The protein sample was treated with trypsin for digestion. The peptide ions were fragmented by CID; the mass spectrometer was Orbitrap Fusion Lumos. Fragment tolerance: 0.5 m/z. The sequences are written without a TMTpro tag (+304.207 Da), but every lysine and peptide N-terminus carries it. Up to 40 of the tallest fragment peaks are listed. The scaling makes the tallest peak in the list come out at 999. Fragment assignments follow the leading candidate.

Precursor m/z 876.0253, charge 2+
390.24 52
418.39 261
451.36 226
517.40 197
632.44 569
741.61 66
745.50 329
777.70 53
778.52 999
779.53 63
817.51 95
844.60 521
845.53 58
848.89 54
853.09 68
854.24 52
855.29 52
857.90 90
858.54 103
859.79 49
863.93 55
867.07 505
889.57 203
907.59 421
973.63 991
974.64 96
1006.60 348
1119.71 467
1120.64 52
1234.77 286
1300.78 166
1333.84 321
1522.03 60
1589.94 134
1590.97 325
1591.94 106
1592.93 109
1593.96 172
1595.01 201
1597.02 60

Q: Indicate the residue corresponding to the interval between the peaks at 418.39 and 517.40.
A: Between the peaks lies a gap of 99.01, matching valine (V), for which the residue mass is 99.07.

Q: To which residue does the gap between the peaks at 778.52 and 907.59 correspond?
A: That is a gap of 129.07, so it matches glutamate (E) (residue mass 129.04).

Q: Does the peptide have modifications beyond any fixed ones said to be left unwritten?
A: No.

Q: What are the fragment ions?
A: a1 at 390.24, b1 at 418.39, y1 at 451.36, b2 at 517.40, b3 at 632.44, b4 at 745.50, y4 at 778.52, y4 M+1 at 779.53, b5 at 844.60, b5 M+1 at 845.53, precursor-H2O^2 at 867.07, y5-H2O at 889.57, y5 at 907.59, b6 at 973.63, b6 M+1 at 974.64, y6 at 1006.60, y7 at 1119.71, y7 M+1 at 1120.64, y8 at 1234.77, b9 at 1300.78, y9 at 1333.84

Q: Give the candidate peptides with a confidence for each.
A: LVDIVEPTEK
Posterior probability: 99%

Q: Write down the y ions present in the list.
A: y1, y4, y5, y6, y7, y8 and y9.